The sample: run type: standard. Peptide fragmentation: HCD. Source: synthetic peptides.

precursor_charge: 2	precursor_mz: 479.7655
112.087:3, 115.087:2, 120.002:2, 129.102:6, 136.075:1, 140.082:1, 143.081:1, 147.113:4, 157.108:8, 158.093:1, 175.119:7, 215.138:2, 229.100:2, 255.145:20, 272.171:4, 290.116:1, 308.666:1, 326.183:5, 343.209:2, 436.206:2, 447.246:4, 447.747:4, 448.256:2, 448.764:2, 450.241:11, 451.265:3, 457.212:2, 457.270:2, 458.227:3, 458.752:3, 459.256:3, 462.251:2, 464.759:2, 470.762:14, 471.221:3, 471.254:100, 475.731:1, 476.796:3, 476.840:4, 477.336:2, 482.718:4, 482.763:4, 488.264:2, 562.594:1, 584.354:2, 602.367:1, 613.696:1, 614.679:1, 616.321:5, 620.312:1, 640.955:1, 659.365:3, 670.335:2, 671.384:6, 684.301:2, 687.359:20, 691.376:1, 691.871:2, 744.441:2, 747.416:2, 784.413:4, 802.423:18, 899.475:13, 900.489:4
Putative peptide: RMSLQAPR, high
Mods: none
Molecular formula: C39H71N15O11S
Mass error: -1.4 ppm
Intensity explained: 65%
Bond coverage: 7 of 7
Precursor neutral mass: 957.516 Da
Identified fragments: precursor-NH3++ = 471.254, b6 = 687.359, y2-NH3 = 255.145, y7 = 802.423, precursor-H2O++ = 470.762, y1-H2O = 157.108, y1 = 175.119, y6 = 671.384, b5 = 616.321, y3-NH3 = 326.183, b7 = 784.413, y2 = 272.171, a6 = 659.365, imm. R-NH3 = 112.087, y3 = 343.209, b6-NH3 = 670.335, y5 = 584.354, b4 = 488.264, b5++ = 308.666, y1-NH3 = 158.093